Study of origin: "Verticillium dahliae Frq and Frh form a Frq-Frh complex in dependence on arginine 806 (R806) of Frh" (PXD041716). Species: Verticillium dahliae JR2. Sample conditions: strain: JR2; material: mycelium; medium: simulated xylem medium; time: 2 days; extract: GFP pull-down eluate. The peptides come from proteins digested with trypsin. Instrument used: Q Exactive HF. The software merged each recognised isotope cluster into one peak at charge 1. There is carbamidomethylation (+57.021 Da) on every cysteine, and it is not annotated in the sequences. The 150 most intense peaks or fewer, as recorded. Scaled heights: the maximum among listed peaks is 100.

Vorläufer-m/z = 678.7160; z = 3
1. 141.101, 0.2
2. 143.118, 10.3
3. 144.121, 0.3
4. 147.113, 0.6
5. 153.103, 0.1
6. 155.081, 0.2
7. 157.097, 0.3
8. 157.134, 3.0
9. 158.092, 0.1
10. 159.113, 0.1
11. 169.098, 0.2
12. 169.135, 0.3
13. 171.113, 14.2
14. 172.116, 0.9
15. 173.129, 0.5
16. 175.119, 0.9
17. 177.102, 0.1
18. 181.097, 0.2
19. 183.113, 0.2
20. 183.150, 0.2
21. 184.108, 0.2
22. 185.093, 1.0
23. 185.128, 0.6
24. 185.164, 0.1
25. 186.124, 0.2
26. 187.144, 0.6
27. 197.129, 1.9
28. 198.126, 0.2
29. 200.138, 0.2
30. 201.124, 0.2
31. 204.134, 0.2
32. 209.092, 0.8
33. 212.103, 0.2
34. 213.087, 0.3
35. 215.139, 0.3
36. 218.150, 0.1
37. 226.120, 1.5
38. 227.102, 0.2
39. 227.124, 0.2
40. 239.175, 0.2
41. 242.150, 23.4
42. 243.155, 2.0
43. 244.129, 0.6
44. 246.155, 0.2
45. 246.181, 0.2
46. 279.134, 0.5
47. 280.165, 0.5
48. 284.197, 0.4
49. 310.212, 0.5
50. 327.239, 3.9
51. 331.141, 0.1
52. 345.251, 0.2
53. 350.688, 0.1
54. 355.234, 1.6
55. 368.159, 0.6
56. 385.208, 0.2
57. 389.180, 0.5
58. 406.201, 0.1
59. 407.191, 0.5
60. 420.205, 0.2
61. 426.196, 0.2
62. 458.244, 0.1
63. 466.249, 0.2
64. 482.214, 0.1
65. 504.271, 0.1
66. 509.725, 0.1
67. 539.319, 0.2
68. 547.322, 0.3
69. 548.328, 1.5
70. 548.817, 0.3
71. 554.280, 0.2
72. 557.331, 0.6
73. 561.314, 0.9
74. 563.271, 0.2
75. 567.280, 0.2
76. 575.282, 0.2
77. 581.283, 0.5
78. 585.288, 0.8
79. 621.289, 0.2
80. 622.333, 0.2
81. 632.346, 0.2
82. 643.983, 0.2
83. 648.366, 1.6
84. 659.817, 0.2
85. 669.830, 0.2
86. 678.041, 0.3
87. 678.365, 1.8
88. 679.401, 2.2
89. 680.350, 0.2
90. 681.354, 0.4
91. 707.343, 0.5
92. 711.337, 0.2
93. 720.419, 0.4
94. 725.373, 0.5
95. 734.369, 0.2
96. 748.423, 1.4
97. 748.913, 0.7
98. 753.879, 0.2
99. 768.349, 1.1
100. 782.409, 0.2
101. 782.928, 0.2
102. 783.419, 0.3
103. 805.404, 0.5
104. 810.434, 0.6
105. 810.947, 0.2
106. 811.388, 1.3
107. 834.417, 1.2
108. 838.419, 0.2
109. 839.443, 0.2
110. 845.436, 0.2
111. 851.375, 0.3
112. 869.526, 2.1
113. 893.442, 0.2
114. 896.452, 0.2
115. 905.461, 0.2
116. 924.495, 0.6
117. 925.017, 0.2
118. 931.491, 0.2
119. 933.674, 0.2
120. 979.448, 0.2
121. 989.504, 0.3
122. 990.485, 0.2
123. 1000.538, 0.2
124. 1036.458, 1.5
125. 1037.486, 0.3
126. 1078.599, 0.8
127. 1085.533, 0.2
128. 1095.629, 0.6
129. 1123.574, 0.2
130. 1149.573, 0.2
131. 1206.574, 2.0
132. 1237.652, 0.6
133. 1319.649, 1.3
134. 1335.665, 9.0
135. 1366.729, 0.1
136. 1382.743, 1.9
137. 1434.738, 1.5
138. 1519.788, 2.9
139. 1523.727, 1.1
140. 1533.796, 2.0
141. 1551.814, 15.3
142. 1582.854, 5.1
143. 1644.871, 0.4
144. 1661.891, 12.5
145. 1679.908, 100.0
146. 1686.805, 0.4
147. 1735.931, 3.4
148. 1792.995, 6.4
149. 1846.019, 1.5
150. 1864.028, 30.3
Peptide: AVAIPSISAEPERRPDVVK
Estimated confidence: firm, 99%
Modified residues: none
Chemical formula: C89H152N26O28
Calculated mass: 2033.1269 Da
Mass error: -0.4 ppm
Bond coverage: 12 of 18
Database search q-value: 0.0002
Species: Verticillium dahliae
Stretches of unproven order: A1-V2, S8-E10, P11-E12, P15-D16
Annotation: a2 = 143.118, a2+i = 144.121, y1 = 147.113, b2-H2O = 153.103, int PS-CO = 157.097, int AI-CO = 157.134, b2 = 171.113, b2+i = 172.116, y3^2 = 173.129, int SI-H2O = 183.113, int PS = 185.093, int AI = 185.128, int SI = 201.124, int EP-H2O = 209.092, int PD = 213.087, int EP = 227.102, b3 = 242.150, b3+i = 243.155, y2 = 246.181, int VAI = 284.197, y3-H2O = 327.239, y3 = 345.251, b4 = 355.234, int PSIS = 385.208, b6 = 539.319, y5 = 557.331, int PSISAE = 585.288, y13^2 = 748.423, y14-H2O^2 = 782.928, y14-NH3^2 = 783.419, y7 = 869.526, y9-NH3 = 1078.599, y9 = 1095.629, y12 = 1382.743, y14 = 1582.854, y15-H2O = 1661.891, y15 = 1679.908, y16 = 1792.995, y17-H2O = 1846.019, y17 = 1864.028